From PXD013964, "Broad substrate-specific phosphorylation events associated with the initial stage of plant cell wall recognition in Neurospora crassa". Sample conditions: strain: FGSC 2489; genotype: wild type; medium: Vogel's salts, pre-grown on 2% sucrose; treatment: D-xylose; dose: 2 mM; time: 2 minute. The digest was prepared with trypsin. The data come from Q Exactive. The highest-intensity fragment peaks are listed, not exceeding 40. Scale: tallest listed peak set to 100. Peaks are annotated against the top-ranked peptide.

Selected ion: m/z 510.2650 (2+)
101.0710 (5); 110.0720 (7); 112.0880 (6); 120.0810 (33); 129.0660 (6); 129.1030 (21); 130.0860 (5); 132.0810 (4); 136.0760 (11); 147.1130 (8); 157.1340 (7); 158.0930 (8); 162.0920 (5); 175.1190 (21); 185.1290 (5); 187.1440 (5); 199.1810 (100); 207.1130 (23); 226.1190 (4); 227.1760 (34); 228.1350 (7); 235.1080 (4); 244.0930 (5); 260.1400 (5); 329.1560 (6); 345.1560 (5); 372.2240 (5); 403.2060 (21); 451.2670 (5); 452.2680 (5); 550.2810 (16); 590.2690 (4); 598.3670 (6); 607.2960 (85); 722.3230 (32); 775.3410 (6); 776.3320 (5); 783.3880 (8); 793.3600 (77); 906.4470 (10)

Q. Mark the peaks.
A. a2 = 199.18, y6 = 607.30, y8 = 793.36, b2 = 227.18, Imm-F = 120.08, y7 = 722.32, y1 = 175.12, y4 = 403.21, y9 = 906.45, y1-NH3 = 158.09, int. LA-CO = 157.13, Imm-R-NH3 = 112.09, y3-NH3 = 329.16, y8-NH3 = 776.33, int. LA = 185.13, int. ADG = 244.09, y6-NH3 = 590.27

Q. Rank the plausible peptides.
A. LLADGFGNGR
Confidence in the match: firm, 99%

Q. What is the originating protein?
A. Ferrochelatase (NCU08291, Q7SA94), residues 160 to 169.